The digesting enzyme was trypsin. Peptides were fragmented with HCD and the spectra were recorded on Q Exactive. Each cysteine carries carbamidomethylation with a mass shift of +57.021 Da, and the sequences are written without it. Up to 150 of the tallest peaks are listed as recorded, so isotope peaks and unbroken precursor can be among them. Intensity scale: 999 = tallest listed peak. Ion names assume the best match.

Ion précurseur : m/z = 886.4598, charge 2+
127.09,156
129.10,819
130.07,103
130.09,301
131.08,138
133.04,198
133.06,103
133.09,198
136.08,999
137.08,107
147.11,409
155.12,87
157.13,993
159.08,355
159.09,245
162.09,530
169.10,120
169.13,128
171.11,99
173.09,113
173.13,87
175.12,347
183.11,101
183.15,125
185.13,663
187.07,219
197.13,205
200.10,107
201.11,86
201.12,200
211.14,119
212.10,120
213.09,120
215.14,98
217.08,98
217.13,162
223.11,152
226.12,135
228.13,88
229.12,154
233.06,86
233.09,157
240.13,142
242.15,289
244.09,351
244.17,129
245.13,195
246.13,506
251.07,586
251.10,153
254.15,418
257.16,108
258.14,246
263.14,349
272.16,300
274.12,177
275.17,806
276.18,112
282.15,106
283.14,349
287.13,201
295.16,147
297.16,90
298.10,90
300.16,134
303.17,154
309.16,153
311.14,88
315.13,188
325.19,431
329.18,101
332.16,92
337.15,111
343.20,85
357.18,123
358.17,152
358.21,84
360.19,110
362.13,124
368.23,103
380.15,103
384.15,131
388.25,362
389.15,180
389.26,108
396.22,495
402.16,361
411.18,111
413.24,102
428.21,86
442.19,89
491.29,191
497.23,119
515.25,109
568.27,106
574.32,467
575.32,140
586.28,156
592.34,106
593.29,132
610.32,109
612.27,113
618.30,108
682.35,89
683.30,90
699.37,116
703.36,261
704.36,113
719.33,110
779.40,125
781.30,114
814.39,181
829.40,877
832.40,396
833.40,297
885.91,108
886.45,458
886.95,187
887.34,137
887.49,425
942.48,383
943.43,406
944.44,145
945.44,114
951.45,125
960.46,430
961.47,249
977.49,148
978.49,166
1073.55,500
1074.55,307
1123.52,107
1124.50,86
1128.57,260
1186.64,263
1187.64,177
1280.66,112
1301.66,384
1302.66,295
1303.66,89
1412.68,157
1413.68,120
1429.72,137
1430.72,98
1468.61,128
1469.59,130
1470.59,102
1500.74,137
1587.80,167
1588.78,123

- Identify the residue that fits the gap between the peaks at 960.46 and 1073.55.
  Observed difference: 113.09. Matching residue: leucine or isoleucine (L/I). Residue mass: 113.08.

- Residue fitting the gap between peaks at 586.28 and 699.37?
  Gap: 113.09 | Match: leucine or isoleucine (L/I) | Residue mass: 113.08

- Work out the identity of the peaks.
    129.10 y1-H2O
  130.09 y1-NH3
  147.11 y1
  157.13 a2
  185.13 b2
  244.17 a3
  254.15 b3-H2O
  257.16 y2-H2O
  258.14 y2-NH3
  272.16 b3
  275.17 y2
  276.18 y2 M+1
  282.15 internal-GEL-H2O
  287.13 internal-SAQ
  300.16 internal-GEL
  315.13 internal-AQD
  325.19 b4-H2O
  343.20 b4
  357.18 internal-QDL
  388.25 y3
  389.26 y3 M+1
  402.16 internal-SAQD
  568.27 b6-H2O
  574.32 y5
  575.32 y5 M+1
  586.28 b6
  682.35 b7-NH3
  699.37 b7
  703.36 y6
  704.36 y6 M+1
  814.39 y7-H2O
  832.40 y7
  833.40 y7 M+1
  943.43 y8-NH3
  944.44 y8-NH3 M+1
  945.44 y8-NH3 M+2
  960.46 y8
  961.47 y8 M+1
  1073.55 y9
  1074.55 y9 M+1
  1186.64 y10
  1187.64 y10 M+1
  1301.66 y11
  1302.66 y11 M+1
  1303.66 y11 M+2
  1412.68 y12-NH3
  1413.68 y12-NH3 M+1
  1429.72 y12
  1430.72 y12 M+1
  1500.74 y13
  1587.80 y14

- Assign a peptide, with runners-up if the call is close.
    AISAQDLLQEEGELQK (confidence 99%)

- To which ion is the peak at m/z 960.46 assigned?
  That's y8 at m/z 960.46, in other words the last 8 residues (QEEGELQK), charge 1+.

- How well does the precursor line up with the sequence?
  Calculation gives m/z 886.4573, hence an error of +2.9 ppm.

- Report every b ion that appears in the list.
  b2, b3, b4, b6 and b7.

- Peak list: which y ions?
  y1, y2, y3, y5, y6, y7, y8, y9, y10, y11, y12, y13 and y14.